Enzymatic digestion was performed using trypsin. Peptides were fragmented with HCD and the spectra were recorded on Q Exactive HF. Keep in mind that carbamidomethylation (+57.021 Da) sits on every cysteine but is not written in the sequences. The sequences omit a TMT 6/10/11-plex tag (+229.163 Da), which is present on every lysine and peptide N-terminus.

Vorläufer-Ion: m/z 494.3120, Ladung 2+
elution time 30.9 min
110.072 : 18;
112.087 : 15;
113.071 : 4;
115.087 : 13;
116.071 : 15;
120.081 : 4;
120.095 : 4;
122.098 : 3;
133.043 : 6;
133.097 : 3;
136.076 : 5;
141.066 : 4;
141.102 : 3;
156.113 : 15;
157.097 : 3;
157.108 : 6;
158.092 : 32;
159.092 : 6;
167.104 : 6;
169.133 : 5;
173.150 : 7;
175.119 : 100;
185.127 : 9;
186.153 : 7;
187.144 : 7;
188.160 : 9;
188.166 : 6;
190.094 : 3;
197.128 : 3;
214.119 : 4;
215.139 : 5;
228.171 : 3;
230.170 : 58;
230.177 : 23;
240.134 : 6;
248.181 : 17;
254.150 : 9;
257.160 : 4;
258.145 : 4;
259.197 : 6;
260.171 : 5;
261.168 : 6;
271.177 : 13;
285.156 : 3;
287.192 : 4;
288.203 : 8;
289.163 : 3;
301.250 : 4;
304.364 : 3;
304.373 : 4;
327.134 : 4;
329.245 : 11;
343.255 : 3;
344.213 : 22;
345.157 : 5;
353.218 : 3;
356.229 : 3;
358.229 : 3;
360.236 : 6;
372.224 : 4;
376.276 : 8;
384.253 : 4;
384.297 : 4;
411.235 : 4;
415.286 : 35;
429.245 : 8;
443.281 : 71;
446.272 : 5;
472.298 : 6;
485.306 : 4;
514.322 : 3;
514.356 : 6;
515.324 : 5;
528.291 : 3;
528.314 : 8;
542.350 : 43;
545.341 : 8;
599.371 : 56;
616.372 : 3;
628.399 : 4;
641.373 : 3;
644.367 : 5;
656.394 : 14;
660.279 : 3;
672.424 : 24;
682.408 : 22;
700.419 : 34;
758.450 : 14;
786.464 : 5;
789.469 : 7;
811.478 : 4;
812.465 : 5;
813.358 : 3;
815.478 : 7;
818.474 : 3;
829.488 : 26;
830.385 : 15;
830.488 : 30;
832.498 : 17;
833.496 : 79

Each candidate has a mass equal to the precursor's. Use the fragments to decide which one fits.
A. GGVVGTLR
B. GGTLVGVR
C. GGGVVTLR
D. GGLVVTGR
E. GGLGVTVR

A, that is, GGVVGTLR. Matched b and y ions: 10 for A, 3 for B, 6 for C, 3 for D and 4 for E.

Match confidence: confident, 99%
Explained peaks: 112.087 -> immonium R-NH3, 157.097 -> int(GV), 157.108 -> y1-H2O, 158.092 -> y1-NH3, 175.119 -> y1, 187.144 -> int(TL-CO), 197.128 -> int(TL-H2O), 215.139 -> int(TL), 230.170 -> whole tag, 240.134 -> int(VGT-H2O), 258.145 -> int(VGT), 259.197 -> a1, 271.177 -> y2-NH3, 287.192 -> b1, 288.203 -> y2, 344.213 -> b2, 372.224 -> y3-NH3, 415.286 -> a3, 429.245 -> y4-NH3, 443.281 -> b3, 446.272 -> y4, 485.306 -> p-H2O^2+, 514.356 -> a4, 528.314 -> y5-NH3, 542.350 -> b4, 545.341 -> y5, 599.371 -> b5, 672.424 -> a6, 682.408 -> b6-H2O, 700.419 -> b6